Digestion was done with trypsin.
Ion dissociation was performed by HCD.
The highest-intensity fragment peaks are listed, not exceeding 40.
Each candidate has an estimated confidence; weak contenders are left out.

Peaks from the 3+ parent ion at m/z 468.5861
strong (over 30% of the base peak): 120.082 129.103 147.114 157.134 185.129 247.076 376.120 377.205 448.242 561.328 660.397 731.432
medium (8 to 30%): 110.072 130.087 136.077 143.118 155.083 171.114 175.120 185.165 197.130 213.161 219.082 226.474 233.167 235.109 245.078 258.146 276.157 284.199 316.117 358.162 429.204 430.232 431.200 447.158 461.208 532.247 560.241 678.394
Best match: ALMDEIAVIATEK
Posterior probability: 99%
Modified residues: none
Explained intensity: 79%
Bonds covered: 10 of 12
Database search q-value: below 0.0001
Precursor neutral mass: 1402.736 Da
Residues the ladder does not order: A1-L2, M3-D4
Fragment assignments: 147.114 (y1+) | 276.157 (y2+) | 377.205 (y3+) | 448.242 (y4+) | 561.328 (y5+) | 660.397 (y6+) | 731.432 (y7+) | 185.129 (b2+) | 431.200 (b4+) | 560.241 (b5+) | 129.103 (y1-H2O+) | 130.087 (y1-NH3+) | 258.146 (y2-H2O+) | 430.232 (y4-H2O+) | 157.134 (a2+) | 532.247 (a5+) | 143.118 (int(AV-CO)) | 171.114 (int(AV)) | 185.165 (int(VI-CO)) | 213.161 (int(VI)) | 219.082 (int(MD-CO)) | 245.078 (int(DE)) | 247.076 (int(MD)) | 284.199 (int(IAV)) | 358.162 (int(DEI)) | 376.120 (int(MDE))